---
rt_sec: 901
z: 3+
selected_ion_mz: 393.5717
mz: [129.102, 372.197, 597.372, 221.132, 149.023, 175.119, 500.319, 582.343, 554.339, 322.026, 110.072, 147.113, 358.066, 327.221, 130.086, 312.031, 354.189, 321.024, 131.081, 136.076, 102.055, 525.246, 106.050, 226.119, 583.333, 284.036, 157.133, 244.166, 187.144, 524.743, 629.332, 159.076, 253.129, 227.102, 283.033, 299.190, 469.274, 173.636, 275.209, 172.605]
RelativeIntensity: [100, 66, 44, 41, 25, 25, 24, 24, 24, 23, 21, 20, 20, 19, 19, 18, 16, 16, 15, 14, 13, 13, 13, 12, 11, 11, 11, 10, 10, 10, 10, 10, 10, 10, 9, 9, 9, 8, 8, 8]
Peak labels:
  147.113 y1 +K
  275.209 y2 +K
  500.319 y4 +PQ
  597.372 y5 +P
  299.190 y5(2+)
  372.197 b3 +RQS
  582.343 b5 +PL
  129.102 y1-H2O
  130.086 y1-NH3
  354.189 b3-H2O
  554.339 a5
Top hit: RQSPLPPQKK
How sure: confident
Modifications: none | Elemental formula: C52H91N17O14 | Monoisotopic mass: 1177.6931 Da | Bond coverage: 5 of 9 | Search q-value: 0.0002

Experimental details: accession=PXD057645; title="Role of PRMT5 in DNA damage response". Sample origin: Homo sapiens. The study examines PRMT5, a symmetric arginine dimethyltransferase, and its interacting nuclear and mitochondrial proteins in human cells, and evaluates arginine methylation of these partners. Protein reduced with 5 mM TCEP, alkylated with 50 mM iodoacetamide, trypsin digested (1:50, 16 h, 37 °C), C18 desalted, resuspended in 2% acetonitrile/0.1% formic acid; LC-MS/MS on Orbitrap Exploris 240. Protease for the digest: trypsin. Fragment spectra were generated by HCD and measured on Orbitrap Exploris 240.